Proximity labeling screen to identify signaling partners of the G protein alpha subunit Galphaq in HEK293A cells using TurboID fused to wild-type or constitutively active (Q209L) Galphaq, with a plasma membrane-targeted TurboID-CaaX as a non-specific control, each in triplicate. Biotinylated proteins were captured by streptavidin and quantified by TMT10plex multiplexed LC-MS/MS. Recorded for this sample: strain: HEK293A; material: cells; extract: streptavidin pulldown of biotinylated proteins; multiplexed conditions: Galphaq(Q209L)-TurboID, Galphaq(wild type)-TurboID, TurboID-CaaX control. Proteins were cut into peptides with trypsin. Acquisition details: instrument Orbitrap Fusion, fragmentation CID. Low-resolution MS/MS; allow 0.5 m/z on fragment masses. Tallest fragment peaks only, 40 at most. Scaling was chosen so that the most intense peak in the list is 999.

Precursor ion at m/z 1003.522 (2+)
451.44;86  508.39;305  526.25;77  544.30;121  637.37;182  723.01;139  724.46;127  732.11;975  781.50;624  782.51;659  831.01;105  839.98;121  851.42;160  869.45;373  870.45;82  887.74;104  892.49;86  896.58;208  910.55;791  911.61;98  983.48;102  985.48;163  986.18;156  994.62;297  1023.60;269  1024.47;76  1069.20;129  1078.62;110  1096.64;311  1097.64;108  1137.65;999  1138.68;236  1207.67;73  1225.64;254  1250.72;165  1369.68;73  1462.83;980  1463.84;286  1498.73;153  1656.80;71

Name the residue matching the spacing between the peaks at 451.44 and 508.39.
They sit 56.95 apart, and that matches glycine (G) (residue mass 57.02).

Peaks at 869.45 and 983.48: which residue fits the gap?
The two peaks differ by 114.03; this matches asparagine (N), residue mass 114.04.

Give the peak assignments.
y1 +K[+304.2071] (451.44); y2 +G (508.39); y3 +E (637.37); y4 +S (724.46); y5 +G (781.50); y6 +E (910.55); y7 +I (1023.60); y8 +N (1137.65); y9 +I (1250.72); y11 +PD (1462.83); y11 2+ (732.11); y12 2+ +T (782.51); y13 2+ +D (839.98); y14 2+ +I (896.58); b5 (544.30); b8 +PDI (869.45); b9 +N (983.48); b10 +I (1096.64); b11 +E (1225.64); b13 +GS (1369.68); b14 +E (1498.73); y6-H2O (892.49); y11-H2O 2+ (723.01); y13-H2O 2+ (831.01); y14-H2O 2+ (887.74); b5-H2O (526.25); b8-H2O (851.42); b10-H2O (1078.62); b11-H2O (1207.67); p-H2O 2+ (994.62); b8 isotope (870.45); y6 isotope (911.61); y7 isotope (1024.47); b10 isotope (1097.64); y8 isotope (1138.68); y11 isotope (1463.84)

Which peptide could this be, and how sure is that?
{"VDIDTPDINIEGSEGK[+304.2071]": "almost certain, 99%"}

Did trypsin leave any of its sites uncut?
There are none.

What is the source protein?
Neuroblast differentiation-associated protein AHNAK (AHNAK, Q09666), residues 3712 to 3727.

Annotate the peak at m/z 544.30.
The signal at m/z 544.30 corresponds to b5, namely the first 5 residues (VDIDT), charge 1+.

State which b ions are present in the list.
b5, b8, b9, b10, b11, b13 and b14.